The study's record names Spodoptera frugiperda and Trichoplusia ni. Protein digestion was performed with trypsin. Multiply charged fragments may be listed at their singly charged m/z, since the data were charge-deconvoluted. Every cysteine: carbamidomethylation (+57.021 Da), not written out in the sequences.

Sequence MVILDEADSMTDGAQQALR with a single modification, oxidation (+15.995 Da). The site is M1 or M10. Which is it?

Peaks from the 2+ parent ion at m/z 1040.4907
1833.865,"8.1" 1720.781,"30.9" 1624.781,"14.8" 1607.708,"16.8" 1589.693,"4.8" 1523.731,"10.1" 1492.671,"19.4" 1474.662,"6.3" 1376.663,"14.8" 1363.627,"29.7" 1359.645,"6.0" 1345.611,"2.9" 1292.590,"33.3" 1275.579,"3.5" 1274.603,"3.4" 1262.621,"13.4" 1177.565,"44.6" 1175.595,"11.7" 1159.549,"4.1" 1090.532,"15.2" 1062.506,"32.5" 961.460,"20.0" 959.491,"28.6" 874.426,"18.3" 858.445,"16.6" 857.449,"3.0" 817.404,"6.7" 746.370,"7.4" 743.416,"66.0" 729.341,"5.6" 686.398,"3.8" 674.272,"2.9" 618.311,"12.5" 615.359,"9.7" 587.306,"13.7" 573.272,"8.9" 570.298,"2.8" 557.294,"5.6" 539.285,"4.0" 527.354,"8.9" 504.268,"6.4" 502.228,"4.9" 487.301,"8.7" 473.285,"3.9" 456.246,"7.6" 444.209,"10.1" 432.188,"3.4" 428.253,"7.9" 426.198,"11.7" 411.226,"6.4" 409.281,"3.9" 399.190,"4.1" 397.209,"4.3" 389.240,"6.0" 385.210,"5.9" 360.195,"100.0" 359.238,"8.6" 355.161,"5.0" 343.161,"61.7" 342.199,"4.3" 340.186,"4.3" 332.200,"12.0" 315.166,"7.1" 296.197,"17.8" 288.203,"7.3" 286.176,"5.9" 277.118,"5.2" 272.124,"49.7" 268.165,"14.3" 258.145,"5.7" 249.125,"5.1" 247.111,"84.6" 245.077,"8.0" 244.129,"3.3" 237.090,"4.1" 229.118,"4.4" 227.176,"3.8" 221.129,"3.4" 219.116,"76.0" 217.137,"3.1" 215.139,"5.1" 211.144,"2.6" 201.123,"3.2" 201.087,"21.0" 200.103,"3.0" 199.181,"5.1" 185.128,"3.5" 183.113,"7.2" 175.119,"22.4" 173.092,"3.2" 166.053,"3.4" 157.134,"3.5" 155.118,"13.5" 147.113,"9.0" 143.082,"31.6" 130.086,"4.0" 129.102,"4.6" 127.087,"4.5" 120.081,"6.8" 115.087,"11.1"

Modification at M1 explains b2 at 247.111, b3 at 360.195 and y11 at 1177.565; modification at M10 does not. The modified residue is M1: M(+15.99)VILDEADSMTDGAQQALR.

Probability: 0.99
Assignments:
  157.13 AL-CO internal
  173.09 EA-CO internal
  175.12 y1
  183.11 b2-CH4SO
  185.13 AL internal
  199.18 IL-CO internal
  200.10 AQ internal
  201.09 EA internal
  201.12 LD-CO internal
  219.12 a2
  227.18 IL internal
  229.12 LD internal
  245.08 DE internal
  247.11 b2
  288.20 y2
  296.20 b3-CH4SO
  332.20 a3
  359.24 y3
  360.20 b3
  409.28 b4-CH4SO
  487.30 y4
  570.30 b5-H2O
  615.36 y5
  686.40 y6
  743.42 y7
  858.45 y8
  959.49 y9
  1090.53 y10
  1159.55 y11-H2O
  1177.57 y11
  1292.59 y12
  1345.61 y13-H2O
  1363.63 y13
  1474.66 y14-H2O
  1492.67 y14
  1589.69 y15-H2O
  1607.71 y15
  1720.78 y16
  1833.87 y17